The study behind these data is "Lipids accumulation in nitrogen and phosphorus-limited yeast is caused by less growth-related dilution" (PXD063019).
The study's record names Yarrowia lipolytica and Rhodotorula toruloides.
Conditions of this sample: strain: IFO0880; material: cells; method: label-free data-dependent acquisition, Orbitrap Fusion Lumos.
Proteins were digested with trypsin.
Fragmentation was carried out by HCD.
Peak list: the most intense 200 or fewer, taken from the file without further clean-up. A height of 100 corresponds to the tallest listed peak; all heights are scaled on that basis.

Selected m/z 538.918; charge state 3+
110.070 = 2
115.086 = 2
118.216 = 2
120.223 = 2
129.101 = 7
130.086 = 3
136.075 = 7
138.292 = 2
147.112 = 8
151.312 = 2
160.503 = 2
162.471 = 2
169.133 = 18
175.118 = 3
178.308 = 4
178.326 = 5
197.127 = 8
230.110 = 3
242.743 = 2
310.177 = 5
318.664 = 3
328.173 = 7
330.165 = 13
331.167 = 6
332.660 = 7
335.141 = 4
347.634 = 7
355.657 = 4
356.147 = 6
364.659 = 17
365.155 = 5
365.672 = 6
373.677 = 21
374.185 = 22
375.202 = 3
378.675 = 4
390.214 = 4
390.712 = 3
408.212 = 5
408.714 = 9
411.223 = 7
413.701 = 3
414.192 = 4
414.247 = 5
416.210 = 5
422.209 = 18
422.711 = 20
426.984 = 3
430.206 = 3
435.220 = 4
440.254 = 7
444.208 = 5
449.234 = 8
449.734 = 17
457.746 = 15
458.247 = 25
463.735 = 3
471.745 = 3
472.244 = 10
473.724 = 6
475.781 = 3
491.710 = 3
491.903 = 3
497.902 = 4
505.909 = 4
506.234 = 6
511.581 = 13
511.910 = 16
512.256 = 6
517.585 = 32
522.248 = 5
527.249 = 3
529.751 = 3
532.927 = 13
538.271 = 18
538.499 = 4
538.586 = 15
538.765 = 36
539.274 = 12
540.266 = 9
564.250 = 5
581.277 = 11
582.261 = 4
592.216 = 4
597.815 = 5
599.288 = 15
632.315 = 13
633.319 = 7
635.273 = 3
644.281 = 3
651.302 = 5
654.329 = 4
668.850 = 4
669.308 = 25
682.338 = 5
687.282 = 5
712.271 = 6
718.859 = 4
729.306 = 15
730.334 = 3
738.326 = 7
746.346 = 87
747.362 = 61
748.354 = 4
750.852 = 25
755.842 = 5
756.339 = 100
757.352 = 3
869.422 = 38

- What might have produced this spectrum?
  NGRPSSM[Oxidation]ISEETYK
Match confidence: confident

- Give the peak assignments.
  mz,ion
129.101,y(1)-H2O
130.086,y(1)-NH3
136.075,immonium Y
147.112,y(1)
310.177,y(2)
328.173,b(3)
330.165,int ISE
331.167,int ISE isotope
364.659,b(7)-H2O++
365.155,b(7)-NH3++
378.675,y(6)++
411.223,y(3)
430.206,b(8)++
435.220,y(7)++
473.724,b(9)++
512.256,b(5)
517.585,prec-CH4SO+++
522.248,y(4)-H2O
581.277,b(6)-H2O
582.261,b(6)-NH3
599.288,b(6)
644.281,y(11)++
651.302,y(5)-H2O
669.308,y(5)
729.306,b(7)-NH3
738.326,y(6)-H2O
750.852,y(13)++
756.339,y(6)
869.422,y(7)

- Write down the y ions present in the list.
  y1, y2, y3, y5, y6, y7, y11 and y13.

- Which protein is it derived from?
  Ribonucleoside-diphosphate reductase (Rt10032_c14g5229, A0A511KLG3, Rhodotorula toruloides), residues 115 to 128; number of other genes with the same peptide: 3.